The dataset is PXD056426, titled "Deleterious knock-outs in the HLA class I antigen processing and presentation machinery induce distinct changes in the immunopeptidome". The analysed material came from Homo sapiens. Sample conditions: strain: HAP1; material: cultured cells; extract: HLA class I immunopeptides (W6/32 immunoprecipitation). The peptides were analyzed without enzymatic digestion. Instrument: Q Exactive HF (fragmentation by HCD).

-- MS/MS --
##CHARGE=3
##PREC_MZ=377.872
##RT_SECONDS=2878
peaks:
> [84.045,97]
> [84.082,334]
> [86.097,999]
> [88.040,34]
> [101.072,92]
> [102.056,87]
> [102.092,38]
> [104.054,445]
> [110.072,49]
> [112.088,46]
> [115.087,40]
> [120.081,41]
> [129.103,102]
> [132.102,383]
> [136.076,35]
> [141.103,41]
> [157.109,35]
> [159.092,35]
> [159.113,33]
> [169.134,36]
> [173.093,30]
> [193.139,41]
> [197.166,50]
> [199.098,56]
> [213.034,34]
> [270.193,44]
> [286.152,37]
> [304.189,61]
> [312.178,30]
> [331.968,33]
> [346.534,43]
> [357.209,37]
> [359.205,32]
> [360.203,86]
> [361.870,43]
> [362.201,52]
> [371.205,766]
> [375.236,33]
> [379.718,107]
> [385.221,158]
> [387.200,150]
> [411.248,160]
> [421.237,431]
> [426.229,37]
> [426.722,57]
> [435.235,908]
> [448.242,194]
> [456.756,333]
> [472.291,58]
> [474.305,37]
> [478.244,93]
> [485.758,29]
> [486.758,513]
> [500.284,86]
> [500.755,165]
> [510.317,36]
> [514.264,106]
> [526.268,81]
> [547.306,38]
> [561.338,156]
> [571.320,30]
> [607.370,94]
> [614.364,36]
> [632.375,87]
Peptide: RLDEARQML (firm)
Elemental formula: C46H82N16O15S | Monoisotopic mass: 1130.5866 Da | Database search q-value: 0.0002 | Protein: Nuclear pore complex protein Nup85 (NUP85, Q9BW27) | Protein's organism: Homo sapiens
Peak labels: 84.045 Imm-E-18, 86.097 Imm-L/I, 88.040 Imm-D, 101.072 Imm-Q, 102.056 Imm-E, 104.054 Imm-M, 112.088 Imm-R-17, 132.102 y1, 270.193 b2, 362.201 b6-18^2, 371.205 b6^2, 385.221 b3, 426.229 b7-18^2, 426.722 b7-17^2, 435.235 b7^2, 500.755 b8^2, 514.264 b4, 547.306 y4